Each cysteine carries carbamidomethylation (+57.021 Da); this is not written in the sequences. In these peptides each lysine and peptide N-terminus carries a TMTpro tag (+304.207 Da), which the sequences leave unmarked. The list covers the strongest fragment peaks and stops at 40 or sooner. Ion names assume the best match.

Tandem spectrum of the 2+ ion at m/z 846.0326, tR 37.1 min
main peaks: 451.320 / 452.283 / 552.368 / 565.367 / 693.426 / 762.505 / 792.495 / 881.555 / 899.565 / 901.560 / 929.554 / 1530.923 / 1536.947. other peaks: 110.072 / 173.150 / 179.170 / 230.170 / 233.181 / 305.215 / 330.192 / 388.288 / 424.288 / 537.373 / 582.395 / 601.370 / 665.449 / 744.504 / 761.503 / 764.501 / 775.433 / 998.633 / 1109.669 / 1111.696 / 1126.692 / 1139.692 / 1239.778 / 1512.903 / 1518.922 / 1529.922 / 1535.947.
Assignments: 110.072: H immonium, 305.215: whole tag, 424.288: a1, 451.320: y1, 452.283: b1, 537.373: a2, 552.368: y2, 565.367: b2, 665.449: y3, 693.426: b3, 762.505: y4, 764.501: a4, 792.495: b4, 881.555: y5-H2O, 899.565: y5, 901.560: a5, 929.554: b5, 998.633: y6, 1109.669: y7-NH3, 1111.696: a7, 1126.692: y7, 1139.692: b7, 1239.778: y8
Peptide call: FIQVHPITK, 99%
Modifications: only the fixed ones; Chemical formula: C68[13C]14H133N15[15N]4O18; Calculated mass: 1690.0427 Da; Explained intensity: 79%; Bonds covered: 8 of 8; Protein match: RNA-binding protein 12 (RBM12, Q9NTZ6); Observed mass: 1690.051 Da

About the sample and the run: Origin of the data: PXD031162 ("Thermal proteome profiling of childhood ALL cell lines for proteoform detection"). The sample originates from Homo sapiens. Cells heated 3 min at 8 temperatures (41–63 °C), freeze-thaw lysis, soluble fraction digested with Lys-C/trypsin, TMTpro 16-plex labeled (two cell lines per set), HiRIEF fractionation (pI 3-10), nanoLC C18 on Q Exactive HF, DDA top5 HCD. Recorded for this sample: material: cells; health: childhood B cell precursor acute lymphoblastic leukemia; extract: soluble protein after heat treatment; fraction: 56. The digest was prepared with trypsin. Instrument: Q Exactive HF (fragmentation by HCD).